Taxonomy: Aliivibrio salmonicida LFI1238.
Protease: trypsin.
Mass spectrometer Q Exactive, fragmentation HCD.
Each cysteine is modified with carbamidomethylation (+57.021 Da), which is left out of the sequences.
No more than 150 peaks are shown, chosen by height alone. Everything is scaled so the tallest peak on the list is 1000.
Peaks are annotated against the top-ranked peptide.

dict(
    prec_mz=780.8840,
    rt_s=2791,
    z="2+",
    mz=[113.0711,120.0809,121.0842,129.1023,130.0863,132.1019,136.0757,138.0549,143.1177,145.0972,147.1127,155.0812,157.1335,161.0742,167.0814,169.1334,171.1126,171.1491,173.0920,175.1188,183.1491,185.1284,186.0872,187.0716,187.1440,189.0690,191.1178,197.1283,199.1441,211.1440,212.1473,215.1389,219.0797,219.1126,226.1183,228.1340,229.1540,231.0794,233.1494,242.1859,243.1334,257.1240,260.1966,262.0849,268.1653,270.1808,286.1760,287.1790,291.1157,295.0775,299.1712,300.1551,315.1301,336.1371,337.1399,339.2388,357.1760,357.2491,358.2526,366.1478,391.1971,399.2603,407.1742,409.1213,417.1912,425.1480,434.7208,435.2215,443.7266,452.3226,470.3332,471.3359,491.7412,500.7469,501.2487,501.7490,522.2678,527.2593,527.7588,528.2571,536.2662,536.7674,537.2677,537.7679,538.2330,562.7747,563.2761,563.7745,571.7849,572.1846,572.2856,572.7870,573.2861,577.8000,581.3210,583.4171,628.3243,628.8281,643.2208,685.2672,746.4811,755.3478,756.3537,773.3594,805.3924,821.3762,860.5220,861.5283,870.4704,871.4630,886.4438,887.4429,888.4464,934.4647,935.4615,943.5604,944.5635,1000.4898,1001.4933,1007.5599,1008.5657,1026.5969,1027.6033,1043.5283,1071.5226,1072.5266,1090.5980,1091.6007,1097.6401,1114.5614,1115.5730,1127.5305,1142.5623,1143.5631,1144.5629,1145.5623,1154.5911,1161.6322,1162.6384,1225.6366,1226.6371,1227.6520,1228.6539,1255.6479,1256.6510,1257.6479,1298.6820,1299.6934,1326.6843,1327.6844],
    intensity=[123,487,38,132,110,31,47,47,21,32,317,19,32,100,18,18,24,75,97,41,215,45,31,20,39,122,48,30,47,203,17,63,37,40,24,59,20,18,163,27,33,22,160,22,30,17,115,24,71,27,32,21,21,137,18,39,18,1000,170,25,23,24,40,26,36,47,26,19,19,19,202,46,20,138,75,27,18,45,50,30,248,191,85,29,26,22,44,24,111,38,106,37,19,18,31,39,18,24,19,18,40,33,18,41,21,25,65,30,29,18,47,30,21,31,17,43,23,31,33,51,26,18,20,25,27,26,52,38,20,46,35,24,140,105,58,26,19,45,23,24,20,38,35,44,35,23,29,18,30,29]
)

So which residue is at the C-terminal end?
Lysine, i.e. K.

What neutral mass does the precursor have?
1559.753 Da, the result of (m/z minus 1.00728) times 2.

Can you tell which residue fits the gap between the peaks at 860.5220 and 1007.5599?
Here the gap is 147.0379, a match for methionine (M) with oxidation with its residue mass of 147.0354.

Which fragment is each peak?
147.11 y1+
260.20 y2+
357.25 y3+
470.33 y4+
583.42 y5+
746.48 y6+
860.52 y7+
1007.56 y8+
1154.59 y9+
577.80 y9++
1225.64 y10+
189.07 b2+
336.14 b3+
407.17 b4+
129.10 y1-H2O+
130.09 y1-NH3+
242.19 y2-H2O+
339.24 y3-H2O+
452.32 y4-H2O+
943.56 y8-CH4SO+
1090.60 y9-CH4SO+
1161.63 y10-CH4SO+
161.07 a2+
183.15 int(LP-CO)
191.12 int(FA-CO)
211.14 int(LP)
219.08 int(AM(+15.99))
219.11 int(FA)
262.08 int(M(+15.99)N)
295.08 int(M(+15.99)M(+15.99))
366.15 int(FAM(+15.99))
391.20 int(NYL)
409.12 int(M(+15.99)M(+15.99)N)
425.15 int(M(+15.99)NY)
538.23 int(M(+15.99)NYL)
572.18 int(M(+15.99)M(+15.99)NY)
120.08 Imm-F
136.08 Imm-Y
121.08 Imm-F iso1
212.15 int(LP) iso1
337.14 b3+ iso1
358.25 y3+ iso1
471.34 y4+ iso1
861.53 y7+ iso1
944.56 y8-CH4SO+ iso1
1008.57 y8+ iso1
1091.60 y9-CH4SO+ iso1
1162.64 y10-CH4SO+ iso1
1226.64 y10+ iso1

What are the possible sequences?
GMFAM(+15.99)M(+15.99)NYLLPLK
ID confidence: 99%
Another precursor seems to contribute: EMRPSATLNAALATL (2+), giving y1+ 132.10, y2+ 233.15, b3+ 417.19, b7+ 773.36, b8+ 886.44, b9+ 1000.49, b10+ 1071.52, b11+ 1142.56, b12+ 1255.65, b13+ 1326.68